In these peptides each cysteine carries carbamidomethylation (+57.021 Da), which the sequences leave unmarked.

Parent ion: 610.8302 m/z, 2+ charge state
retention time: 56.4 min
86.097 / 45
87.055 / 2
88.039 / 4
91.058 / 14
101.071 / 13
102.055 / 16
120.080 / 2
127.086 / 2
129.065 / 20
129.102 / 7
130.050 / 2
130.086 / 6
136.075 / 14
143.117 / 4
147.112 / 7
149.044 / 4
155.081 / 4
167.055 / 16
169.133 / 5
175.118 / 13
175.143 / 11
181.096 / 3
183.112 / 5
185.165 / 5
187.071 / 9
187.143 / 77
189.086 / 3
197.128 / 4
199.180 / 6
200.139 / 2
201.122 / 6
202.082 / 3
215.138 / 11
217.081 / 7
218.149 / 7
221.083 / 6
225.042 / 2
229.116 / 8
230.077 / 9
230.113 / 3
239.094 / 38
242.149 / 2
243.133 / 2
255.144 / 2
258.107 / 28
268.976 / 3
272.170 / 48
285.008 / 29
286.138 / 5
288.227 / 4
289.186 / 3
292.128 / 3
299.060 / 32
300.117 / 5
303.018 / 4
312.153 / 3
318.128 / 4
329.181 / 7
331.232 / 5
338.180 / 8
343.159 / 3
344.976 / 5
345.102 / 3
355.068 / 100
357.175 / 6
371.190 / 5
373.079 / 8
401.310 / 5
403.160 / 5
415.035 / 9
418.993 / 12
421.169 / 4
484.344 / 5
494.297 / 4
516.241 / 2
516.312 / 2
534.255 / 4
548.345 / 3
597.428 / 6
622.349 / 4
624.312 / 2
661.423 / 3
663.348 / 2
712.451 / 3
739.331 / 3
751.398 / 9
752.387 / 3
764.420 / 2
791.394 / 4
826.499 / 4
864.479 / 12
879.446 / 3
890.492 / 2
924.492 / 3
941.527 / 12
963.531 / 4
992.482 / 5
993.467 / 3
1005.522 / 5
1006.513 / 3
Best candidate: AGEVIEQYLAK - secure
Modifications: none
Chemical formula: C55H89N13O18
Calculated mass: 1219.6449 Da
Precursor error: +0.8 ppm
Share of listed intensity explained: 27%
Bond coverage: 9 of 10
Protein: DUF262 domain-containing protein (NITMOv2_3340, A0A0K2GFJ8)
Residues: 429-439
Protein's organism: Nitrospira moscoviensis
Neutral mass: 1219.646 Da
Assigned peaks:
86.097 imm. L/I
258.107 b3
129.065 b2
102.055 imm. E
136.075 imm. Y
101.071 a2
864.479 y7
751.398 y6
129.102 y1-H2O
147.112 y1
218.149 y2
329.181 a4
357.175 b4
130.086 y1-NH3
201.122 y2-NH3
331.232 y3
371.190 IEQ internal
403.160 EQY-H2O internal
286.138 GEV internal
494.297 y4
534.255 IEQY internal
421.169 EQY internal
622.349 y5
230.113 a3
200.139 y2-H2O

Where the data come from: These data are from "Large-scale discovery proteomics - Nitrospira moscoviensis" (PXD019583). Species of origin: Nitrospira moscoviensis. Recorded for this sample: run type: fraction series; strain: M-1; genome: NZ_CP011801.1; material: cells; medium: NOB mineral salts medium with nitrite; setting: membrane bioreactor, steady state; extract: soluble protein fraction, high pH reversed-phase fractionated; fraction: high pH fraction 3. Protein cleavage by trypsin. Tandem mass spectra were obtained on Q Exactive.